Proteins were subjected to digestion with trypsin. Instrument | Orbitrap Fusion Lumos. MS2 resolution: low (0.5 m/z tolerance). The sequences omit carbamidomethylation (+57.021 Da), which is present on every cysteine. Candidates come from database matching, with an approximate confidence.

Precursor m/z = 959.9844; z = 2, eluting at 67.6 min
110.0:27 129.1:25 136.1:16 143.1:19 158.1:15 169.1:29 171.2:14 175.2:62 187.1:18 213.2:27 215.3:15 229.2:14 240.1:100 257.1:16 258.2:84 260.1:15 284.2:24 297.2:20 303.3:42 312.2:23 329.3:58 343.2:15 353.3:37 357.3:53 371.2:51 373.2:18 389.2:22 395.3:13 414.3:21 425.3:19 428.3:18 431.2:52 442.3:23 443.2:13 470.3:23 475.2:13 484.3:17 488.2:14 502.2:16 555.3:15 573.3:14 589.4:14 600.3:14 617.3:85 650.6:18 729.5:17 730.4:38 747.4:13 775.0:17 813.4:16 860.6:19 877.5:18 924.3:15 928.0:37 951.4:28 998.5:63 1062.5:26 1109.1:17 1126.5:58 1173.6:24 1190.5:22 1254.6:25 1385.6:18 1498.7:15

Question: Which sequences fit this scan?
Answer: VSAVLMQQGQM[Oxidation]IWQQR (confidence 99%)

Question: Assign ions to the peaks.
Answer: 175.2 = y1; 303.3 = y2; 431.2 = y3; 617.3 = y4; 730.4 = y5; 877.5 = y6; 1062.5 = y8; 1190.5 = y9; 187.1 = b2; 258.2 = b3; 357.3 = b4; 470.3 = b5; 729.5 = b7; 158.1 = y1-NH3; 414.3 = y3-NH3; 600.3 = y4-NH3; 1173.6 = y9-NH3; 169.1 = b2-H2O; 240.1 = b3-H2O; 329.3 = a4; 442.3 = a5; 573.3 = a6

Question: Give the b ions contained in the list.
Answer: b2, b3, b4, b5 and b7.

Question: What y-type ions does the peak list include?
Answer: y1, y2, y3, y4, y5, y6, y8 and y9.

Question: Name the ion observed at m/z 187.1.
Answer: The peak at m/z 187.1 is assigned to b2, which represents the first 2 residues (VS), charge 1+.